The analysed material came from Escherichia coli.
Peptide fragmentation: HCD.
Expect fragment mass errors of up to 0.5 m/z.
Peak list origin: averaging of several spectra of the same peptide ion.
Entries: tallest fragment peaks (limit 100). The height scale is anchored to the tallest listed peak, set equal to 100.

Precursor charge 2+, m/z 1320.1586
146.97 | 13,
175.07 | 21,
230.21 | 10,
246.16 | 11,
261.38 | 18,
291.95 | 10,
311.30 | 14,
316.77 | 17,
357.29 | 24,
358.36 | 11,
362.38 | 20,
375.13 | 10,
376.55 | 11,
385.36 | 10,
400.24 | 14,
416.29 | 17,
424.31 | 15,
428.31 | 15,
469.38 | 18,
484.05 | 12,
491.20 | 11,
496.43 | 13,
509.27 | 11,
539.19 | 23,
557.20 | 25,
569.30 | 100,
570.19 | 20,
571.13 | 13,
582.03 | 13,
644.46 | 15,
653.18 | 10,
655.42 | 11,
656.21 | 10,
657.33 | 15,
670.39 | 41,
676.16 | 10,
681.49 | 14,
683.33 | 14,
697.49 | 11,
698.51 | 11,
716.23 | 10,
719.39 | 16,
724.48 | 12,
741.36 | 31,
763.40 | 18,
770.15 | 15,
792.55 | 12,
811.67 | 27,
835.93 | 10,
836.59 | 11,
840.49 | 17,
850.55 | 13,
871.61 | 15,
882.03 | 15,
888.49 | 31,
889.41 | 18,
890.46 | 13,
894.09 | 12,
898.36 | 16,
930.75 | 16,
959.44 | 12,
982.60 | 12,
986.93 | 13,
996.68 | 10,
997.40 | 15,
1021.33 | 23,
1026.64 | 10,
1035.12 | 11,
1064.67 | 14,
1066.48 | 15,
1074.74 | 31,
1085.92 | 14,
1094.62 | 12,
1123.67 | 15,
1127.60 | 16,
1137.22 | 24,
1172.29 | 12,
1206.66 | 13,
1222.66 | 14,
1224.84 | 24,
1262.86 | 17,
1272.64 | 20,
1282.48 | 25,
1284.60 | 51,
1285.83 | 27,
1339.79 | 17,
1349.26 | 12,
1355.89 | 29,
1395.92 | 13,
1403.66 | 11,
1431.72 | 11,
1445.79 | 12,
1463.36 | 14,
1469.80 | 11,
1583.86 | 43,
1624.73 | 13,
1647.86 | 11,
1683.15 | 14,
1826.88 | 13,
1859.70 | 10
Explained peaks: {"y(1) +R": 175.07, "y(3) +AE": 375.13, "y(5) +PP": 569.30, "y(7) +AT": 741.36, "y(8) +F": 888.49, "y(9) +W": 1074.74, "y(12) +API": 1355.89, "y(13) +N": 1469.80, "y(14) +N": 1583.86, "y(14)++": 792.55, "b(5)": 557.20, "y(3)-H2O": 357.29, "y(7)-NH3": 724.48, "b(5)-H2O": 539.19, "y(6) or b(6)": 670.39, "b(12) or y(11)": 1284.60, "y(5) M+1": 570.19, "y(8) M+1": 889.41}
Top hit: EVEQALESAVNNAPIWFATPPAER - 0.99
Molecular formula: C118H179N31O38 | Calculated mass: 2638.3027 Da | Bond coverage: 10 of 23 | Protein: Bifunctional protein PutA (putA, P09546) | Protein positions: 683-706 | Order taken from the database: E1-A5, L6-V10, A13-I15, A18-T19, A22-E23